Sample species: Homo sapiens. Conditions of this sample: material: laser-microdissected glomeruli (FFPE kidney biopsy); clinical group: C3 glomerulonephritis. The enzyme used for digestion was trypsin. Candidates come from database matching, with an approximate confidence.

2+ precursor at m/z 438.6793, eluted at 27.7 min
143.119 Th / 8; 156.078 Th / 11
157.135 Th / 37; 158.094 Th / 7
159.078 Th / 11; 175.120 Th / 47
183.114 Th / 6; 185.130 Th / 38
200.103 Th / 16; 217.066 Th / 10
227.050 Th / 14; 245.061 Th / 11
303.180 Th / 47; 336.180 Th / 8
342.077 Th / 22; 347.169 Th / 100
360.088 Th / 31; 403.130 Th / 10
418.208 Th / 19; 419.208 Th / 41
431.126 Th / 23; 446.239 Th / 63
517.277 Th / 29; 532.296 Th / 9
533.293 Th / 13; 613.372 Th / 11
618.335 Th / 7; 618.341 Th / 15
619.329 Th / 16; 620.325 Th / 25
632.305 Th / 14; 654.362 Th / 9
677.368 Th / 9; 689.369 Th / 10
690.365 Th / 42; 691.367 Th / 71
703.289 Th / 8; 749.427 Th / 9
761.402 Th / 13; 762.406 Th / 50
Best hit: C(+39.99)TDAVGDR [0.75]
Observed mass: 875.344 Da
Peak assignments:
158.094 y1-NH3
175.120 y1
217.066 a2
227.050 b2-H2O
245.061 b2
342.077 b3-H2O
347.169 y3
360.088 b3
403.130 a4
431.126 b4
446.239 y4
517.277 y5
632.305 y6